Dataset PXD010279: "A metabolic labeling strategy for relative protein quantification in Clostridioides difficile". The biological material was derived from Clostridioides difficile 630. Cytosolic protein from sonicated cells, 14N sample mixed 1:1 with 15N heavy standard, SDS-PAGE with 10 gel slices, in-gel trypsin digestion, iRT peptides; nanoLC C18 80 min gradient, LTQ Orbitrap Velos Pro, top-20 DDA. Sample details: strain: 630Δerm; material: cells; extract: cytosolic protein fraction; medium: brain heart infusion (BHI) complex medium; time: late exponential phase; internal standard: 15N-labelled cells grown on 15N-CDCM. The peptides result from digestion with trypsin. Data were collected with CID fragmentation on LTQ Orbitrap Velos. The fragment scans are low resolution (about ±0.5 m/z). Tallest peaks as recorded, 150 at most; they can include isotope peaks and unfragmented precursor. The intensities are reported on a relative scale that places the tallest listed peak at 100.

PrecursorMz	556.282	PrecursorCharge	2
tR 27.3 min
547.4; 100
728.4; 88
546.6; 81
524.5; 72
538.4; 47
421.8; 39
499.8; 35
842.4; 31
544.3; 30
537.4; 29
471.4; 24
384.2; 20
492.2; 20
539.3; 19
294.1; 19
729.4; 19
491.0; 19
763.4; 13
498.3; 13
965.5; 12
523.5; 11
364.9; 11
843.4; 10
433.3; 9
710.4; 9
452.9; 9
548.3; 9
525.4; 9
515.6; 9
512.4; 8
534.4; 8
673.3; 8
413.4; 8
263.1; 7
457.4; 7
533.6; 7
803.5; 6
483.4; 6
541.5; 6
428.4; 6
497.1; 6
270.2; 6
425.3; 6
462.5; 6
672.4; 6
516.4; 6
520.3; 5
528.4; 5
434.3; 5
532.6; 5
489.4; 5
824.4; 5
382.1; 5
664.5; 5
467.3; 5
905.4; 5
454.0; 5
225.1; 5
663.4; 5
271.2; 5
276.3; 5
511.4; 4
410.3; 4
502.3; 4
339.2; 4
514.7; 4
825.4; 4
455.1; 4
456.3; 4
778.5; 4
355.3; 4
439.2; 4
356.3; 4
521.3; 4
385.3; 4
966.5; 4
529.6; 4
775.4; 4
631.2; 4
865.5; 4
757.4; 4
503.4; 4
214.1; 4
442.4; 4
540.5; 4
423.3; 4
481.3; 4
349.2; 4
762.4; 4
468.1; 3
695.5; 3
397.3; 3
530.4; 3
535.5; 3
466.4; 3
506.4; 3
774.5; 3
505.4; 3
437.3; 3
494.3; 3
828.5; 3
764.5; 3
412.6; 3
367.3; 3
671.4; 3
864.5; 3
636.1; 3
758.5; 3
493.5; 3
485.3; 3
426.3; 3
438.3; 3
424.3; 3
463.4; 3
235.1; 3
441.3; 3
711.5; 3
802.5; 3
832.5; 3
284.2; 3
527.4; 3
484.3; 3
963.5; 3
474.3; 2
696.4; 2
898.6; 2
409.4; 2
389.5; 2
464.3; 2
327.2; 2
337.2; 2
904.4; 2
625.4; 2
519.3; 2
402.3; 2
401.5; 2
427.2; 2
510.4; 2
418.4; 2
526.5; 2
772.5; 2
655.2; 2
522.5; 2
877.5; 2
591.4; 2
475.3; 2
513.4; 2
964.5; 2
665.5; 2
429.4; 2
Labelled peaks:
- 284.2: y2 +HK
- 502.3: y4 +M[Oxidation]A
- 728.4: y6 +PE
- 364.9: y6²⁺
- 842.4: y7 +N
- 421.8: y7²⁺
- 471.4: y8²⁺ +V
- 499.8: y9²⁺ +G
- 270.2: b3 +LGV
- 384.2: b4 +N
- 481.3: b5 +P
- 757.4: b7 +EM[Oxidation]
- 828.5: b8 +A
- 965.5: b9 +H
- 710.4: y6-H2O
- 547.4: p-H2O²⁺
- 385.3: b4+i
- 711.5: y6-H2O+i
- 729.4: y6+i
- 843.4: y7+i
- 966.5: b9+i
Sequence: LGVNPEM[Oxidation]AHK (confidence 0.99)
PTMs: oxidation on M7 | Theoretical neutral mass: 1110.5492 Da | Explained intensity: 34% | Bonds covered: 9 of 9 | Protein match: glutamine synthetase (glnA, Q18BL0) | Measured neutral mass: 1110.549 Da | Stretches of unproven order: none